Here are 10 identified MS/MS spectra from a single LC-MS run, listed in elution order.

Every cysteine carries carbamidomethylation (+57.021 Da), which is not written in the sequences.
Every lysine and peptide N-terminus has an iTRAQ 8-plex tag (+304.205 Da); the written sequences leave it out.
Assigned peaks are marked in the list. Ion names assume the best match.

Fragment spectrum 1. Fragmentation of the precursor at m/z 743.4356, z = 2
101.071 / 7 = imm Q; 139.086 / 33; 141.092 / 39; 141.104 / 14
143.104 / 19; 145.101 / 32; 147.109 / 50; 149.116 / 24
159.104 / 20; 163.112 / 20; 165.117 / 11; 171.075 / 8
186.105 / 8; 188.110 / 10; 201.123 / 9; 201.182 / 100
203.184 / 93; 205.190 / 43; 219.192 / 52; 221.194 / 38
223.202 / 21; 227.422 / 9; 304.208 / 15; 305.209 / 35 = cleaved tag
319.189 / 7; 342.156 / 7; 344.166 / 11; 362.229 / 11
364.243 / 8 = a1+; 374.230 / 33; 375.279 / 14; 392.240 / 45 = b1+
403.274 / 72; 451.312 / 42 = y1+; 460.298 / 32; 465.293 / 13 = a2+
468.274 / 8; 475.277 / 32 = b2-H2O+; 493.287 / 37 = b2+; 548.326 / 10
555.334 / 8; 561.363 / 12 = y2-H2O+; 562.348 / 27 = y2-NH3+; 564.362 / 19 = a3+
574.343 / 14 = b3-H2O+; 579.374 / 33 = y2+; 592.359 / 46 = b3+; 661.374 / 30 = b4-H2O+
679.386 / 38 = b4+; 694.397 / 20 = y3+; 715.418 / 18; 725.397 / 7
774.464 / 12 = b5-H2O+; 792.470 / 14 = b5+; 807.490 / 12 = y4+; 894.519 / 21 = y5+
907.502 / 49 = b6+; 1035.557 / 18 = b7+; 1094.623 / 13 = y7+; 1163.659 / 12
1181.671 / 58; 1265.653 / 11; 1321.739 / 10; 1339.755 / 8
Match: STVSLDQK (confidence 0.99)
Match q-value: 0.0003
Residues whose order the peaks leave open: none

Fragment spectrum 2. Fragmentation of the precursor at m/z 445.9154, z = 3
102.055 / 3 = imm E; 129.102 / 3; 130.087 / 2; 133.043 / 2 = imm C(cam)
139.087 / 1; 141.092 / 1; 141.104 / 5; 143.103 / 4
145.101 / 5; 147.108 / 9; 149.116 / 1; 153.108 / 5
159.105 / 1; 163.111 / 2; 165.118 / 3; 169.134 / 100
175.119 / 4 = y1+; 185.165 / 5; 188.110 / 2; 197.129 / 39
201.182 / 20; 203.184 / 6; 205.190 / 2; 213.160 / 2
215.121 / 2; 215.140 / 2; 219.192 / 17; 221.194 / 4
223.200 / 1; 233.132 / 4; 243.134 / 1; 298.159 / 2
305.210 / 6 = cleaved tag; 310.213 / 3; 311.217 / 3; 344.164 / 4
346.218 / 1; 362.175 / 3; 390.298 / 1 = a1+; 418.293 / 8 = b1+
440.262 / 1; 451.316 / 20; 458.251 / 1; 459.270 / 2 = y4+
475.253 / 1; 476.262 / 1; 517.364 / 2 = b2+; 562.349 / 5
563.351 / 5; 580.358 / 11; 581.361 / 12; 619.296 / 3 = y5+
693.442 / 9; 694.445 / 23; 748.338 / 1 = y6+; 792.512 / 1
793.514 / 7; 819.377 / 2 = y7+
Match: IVAECNAVR (confidence 0.90)
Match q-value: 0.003
Residues whose order the peaks leave open: N6-V8

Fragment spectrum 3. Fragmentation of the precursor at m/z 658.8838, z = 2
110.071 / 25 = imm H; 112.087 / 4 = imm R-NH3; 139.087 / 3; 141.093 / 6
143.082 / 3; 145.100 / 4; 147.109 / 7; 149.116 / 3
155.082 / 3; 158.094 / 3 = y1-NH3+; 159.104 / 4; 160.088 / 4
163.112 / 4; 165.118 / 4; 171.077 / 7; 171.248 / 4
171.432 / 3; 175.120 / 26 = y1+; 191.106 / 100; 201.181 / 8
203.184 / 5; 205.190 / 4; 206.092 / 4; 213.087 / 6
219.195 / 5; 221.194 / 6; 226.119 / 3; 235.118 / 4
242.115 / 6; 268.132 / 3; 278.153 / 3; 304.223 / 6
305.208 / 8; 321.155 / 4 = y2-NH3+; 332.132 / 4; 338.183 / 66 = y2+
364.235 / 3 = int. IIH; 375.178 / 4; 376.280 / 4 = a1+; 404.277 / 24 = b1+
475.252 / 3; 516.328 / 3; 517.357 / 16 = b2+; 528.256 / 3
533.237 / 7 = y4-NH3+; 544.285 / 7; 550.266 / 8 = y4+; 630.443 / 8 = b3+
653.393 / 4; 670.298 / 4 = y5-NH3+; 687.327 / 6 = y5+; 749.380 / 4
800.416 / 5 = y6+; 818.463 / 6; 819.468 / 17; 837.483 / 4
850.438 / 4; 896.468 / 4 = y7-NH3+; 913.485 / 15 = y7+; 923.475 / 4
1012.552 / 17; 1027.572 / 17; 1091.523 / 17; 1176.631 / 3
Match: VIIHPDYR (confidence 0.99)
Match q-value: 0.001
Residues whose order the peaks leave open: P5-D6

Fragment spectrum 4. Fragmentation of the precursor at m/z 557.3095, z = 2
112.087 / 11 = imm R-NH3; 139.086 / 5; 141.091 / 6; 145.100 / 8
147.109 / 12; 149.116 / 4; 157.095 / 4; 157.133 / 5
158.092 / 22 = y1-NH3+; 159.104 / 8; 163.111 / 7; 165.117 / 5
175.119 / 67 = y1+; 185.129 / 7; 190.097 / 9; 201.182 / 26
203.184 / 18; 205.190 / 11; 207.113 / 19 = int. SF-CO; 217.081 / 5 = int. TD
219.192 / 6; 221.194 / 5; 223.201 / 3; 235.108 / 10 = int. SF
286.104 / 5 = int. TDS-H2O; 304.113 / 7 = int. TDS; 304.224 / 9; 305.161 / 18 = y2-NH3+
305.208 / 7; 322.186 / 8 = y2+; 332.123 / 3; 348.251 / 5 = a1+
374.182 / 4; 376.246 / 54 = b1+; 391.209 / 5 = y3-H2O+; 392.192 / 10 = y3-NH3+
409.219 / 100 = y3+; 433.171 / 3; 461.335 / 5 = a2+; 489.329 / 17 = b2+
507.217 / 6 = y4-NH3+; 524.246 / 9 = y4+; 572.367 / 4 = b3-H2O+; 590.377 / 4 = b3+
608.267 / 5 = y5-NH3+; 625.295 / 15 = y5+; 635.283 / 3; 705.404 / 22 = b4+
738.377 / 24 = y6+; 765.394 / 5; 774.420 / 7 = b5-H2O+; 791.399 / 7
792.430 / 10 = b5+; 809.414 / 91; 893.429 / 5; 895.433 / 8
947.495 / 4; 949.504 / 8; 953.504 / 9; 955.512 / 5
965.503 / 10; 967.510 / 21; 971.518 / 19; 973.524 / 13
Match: ALTDSFR (confidence 0.99)
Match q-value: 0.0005
Residues whose order the peaks leave open: none

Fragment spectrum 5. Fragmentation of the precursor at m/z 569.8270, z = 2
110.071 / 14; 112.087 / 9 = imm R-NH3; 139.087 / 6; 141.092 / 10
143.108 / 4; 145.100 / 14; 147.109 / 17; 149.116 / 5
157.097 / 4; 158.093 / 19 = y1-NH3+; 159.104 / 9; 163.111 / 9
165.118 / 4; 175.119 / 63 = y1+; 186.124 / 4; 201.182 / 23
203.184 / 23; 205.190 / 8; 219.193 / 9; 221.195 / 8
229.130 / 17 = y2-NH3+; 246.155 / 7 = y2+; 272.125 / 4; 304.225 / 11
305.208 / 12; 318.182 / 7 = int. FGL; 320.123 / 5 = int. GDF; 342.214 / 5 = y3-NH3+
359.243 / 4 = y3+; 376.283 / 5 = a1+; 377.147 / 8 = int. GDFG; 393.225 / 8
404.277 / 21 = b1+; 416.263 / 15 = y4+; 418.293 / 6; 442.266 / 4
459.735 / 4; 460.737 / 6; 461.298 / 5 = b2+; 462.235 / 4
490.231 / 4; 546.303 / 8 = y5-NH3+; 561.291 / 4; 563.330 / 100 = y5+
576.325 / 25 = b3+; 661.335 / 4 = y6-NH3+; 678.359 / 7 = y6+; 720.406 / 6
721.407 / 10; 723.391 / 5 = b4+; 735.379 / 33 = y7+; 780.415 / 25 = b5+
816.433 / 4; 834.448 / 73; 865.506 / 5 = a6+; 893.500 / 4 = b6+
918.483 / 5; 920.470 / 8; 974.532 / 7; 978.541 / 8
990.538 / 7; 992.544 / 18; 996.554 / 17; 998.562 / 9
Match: VGDFGLAR (confidence 0.99)
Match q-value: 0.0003
Residues whose order the peaks leave open: none

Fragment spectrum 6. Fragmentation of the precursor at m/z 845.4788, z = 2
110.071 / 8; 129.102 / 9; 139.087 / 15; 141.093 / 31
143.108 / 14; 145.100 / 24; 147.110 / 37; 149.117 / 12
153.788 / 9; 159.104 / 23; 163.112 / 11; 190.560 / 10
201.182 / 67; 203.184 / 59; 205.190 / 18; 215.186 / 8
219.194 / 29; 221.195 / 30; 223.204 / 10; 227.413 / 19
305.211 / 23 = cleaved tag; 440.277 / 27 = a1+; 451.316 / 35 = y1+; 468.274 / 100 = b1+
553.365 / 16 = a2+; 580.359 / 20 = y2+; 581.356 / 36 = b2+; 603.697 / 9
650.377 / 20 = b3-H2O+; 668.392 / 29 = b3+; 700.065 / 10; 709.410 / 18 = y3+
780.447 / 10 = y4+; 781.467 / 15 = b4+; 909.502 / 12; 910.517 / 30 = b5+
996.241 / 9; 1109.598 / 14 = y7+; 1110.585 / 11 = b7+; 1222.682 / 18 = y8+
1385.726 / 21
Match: YLSLEAEEK (confidence 0.99)
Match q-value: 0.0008
Residues whose order the peaks leave open: none

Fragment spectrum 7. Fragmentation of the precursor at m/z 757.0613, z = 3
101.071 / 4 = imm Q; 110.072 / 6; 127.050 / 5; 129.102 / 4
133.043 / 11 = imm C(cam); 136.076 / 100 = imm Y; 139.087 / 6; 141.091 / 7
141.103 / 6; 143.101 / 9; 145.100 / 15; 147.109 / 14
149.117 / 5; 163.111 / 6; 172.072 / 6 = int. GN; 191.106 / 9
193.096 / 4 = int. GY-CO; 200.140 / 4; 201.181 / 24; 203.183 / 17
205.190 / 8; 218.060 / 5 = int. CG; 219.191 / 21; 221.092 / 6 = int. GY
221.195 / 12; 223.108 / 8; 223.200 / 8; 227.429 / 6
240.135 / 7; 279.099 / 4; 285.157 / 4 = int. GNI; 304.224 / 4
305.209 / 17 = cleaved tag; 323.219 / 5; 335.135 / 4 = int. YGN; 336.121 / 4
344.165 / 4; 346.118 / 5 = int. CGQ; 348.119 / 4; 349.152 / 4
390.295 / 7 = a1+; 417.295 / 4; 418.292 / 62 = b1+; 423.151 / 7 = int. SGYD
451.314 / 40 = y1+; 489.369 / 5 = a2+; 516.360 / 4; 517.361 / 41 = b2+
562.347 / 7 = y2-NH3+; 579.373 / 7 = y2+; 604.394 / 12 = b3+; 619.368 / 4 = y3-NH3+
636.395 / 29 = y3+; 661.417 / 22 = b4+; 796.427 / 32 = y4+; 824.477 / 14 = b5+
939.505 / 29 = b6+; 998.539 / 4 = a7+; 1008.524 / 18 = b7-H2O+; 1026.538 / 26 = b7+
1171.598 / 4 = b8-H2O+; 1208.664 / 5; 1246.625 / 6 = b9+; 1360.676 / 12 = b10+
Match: LVSGYDSYGNICGQK (confidence 0.99)
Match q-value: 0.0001
Residues whose order the peaks leave open: Y8-G9

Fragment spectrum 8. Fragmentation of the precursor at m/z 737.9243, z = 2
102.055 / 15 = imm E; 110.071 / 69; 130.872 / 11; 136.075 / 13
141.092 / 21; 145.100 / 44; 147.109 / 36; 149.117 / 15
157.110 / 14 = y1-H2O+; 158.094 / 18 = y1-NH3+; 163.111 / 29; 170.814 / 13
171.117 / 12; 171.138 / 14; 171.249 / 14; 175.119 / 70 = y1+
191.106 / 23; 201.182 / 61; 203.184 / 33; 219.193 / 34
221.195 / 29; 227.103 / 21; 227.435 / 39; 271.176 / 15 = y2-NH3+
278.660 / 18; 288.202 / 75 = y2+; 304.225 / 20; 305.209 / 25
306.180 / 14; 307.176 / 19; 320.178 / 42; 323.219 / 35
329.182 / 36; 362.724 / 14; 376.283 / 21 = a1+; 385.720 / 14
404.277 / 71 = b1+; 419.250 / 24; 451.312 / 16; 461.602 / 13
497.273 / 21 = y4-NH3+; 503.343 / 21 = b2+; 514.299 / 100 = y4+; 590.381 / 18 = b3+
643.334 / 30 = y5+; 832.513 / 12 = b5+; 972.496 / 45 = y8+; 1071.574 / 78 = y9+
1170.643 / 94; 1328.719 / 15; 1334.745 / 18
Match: VVSLEEPELR (confidence 0.99)
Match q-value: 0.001
Residues whose order the peaks leave open: L4-E5, P7-E8

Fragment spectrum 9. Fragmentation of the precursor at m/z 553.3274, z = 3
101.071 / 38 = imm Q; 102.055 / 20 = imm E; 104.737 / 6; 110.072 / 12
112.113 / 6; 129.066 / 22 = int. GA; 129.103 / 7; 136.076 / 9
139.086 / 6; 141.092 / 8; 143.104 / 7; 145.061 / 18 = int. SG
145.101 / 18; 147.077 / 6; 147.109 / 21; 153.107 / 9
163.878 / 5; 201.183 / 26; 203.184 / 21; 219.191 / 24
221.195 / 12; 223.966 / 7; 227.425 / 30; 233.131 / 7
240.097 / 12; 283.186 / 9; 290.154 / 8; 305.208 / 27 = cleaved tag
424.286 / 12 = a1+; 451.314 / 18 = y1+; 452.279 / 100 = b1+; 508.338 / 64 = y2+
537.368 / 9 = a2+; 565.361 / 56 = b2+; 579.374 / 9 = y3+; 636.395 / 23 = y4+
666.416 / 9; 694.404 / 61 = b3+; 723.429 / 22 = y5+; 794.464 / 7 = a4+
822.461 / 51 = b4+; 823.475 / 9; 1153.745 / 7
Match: FLEQLSGAGK (confidence 0.99)
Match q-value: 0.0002
Residues whose order the peaks leave open: none

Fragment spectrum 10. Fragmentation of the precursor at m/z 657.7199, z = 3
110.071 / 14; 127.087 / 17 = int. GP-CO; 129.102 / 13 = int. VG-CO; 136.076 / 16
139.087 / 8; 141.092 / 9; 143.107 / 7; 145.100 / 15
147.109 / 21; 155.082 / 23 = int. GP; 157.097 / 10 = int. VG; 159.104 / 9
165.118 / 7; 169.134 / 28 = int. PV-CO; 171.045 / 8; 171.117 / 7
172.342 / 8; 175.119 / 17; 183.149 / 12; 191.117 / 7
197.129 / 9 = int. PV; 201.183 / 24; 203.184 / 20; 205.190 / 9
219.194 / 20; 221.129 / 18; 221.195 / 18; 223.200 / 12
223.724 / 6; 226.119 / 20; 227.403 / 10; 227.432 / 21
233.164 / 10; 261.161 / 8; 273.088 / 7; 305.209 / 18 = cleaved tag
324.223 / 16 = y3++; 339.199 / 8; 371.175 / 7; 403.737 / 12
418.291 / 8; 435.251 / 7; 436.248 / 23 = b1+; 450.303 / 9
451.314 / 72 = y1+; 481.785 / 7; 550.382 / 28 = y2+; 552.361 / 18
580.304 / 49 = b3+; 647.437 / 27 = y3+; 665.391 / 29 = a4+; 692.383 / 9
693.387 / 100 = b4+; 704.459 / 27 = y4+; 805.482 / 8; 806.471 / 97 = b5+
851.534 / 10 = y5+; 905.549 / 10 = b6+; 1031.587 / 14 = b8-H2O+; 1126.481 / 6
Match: MSGLIVGSAFGPVK (confidence 0.99)
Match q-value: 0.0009
Residues whose order the peaks leave open: S2-G3, G7-A9

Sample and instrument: The sample was prepared from Capra hircus. Experimental condition: strain: Anhui white goat; material: ovary; itraq mix: prepubertal and pubertal ovaries. Protein digestion was performed with trypsin. MS used: Q Exactive HF.